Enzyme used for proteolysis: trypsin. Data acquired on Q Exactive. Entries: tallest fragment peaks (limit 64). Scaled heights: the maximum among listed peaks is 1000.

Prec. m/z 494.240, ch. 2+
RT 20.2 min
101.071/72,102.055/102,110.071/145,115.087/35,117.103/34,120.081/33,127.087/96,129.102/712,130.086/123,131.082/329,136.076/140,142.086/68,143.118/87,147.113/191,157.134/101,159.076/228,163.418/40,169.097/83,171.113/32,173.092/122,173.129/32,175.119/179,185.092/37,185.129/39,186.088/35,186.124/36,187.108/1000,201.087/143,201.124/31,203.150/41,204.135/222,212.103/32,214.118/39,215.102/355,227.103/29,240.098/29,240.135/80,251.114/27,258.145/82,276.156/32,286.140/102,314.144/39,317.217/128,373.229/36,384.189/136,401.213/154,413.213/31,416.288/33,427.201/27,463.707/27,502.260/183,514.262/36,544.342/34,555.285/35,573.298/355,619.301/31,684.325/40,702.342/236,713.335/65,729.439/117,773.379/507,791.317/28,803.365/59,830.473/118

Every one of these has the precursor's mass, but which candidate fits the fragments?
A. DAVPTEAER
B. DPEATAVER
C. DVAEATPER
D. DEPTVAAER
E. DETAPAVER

Best fit: C
The number of matched b and y ions is 5 for A, 2 for B, 9 for C, 2 for D and 2 for E.

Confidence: firm, 99%
Matched peaks:
175.119: y1
401.213: y3
502.260: y4
573.298: y5
702.342: y6
773.379: y7
215.102: b2
286.140: b3
684.325: b7
384.189: y3-NH3
555.285: y5-H2O
187.108: a2
258.145: a3
143.118: internal VA-CO
171.113: internal VA
173.092: internal AT
201.087: internal AE
227.103: internal PE
102.055: immonium E